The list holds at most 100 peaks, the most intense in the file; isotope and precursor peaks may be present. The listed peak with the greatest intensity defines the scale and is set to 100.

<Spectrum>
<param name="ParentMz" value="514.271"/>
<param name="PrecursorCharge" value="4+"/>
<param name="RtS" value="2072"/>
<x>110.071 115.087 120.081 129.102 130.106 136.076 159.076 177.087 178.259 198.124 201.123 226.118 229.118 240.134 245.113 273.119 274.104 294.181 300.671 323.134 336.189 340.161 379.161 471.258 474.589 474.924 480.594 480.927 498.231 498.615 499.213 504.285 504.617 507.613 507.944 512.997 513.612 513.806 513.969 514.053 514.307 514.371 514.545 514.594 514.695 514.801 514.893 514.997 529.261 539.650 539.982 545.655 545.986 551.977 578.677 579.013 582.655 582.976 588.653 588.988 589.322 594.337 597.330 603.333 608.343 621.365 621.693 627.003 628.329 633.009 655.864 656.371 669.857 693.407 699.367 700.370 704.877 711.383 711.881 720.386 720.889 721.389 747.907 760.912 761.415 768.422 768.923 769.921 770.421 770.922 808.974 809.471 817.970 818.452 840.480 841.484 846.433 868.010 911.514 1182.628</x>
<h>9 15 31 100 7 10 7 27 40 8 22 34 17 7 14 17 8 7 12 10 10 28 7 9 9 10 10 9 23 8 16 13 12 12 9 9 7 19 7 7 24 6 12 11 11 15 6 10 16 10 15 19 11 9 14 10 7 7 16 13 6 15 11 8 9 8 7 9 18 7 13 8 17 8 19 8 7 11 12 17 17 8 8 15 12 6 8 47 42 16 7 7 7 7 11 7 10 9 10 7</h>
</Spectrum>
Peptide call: VEKGDVAFVKHQTVPQNTG, probability 0.99
Chemical formula: C90H144N26O29
Calculated mass: 2053.0593 Da
Explained intensity: 41%
Bond coverage: 11 of 18
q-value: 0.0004
From protein: Serotransferrin (TF, P02787)
Organism: Homo sapiens
Neutral mass: 2053.055 Da
Residues the ladder does not order: V1-E2, K3-D5, V9-Q12, T18-G19
Peak labels:
mz,ion
110.071,Imm-H
120.081,Imm-F
159.076,y2-H2O
177.087,y2
201.123,a2
229.118,b2
273.119,y3-H2O
274.104,y3-NH3
340.161,int(PQN)
480.594,b13+++
480.927,b13+++ isotope
498.231,y5-H2O
499.213,y5-NH3
529.261,b5
588.653,b16+++
588.988,b16+++ isotope
589.322,b16+++ 2nd isotope
628.329,b6
669.857,b12++
699.367,b7
700.370,b7 isotope
704.877,y13-H2O++
711.383,b13-H2O++
711.881,b13-H2O++ isotope
720.386,b13++
720.889,b13++ isotope
721.389,b13++ 2nd isotope
760.912,b14-H2O++
761.415,b14-H2O++ isotope
769.921,b14++
770.421,b14++ isotope
770.922,b14++ 2nd isotope
818.452,b15++
846.433,b8

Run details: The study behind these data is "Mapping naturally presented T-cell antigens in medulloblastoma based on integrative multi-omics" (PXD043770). Sampled organism(s): Homo sapiens. Enzyme field: none; sample not digested. Instrument = Orbitrap Fusion Lumos; fragmentation = HCD.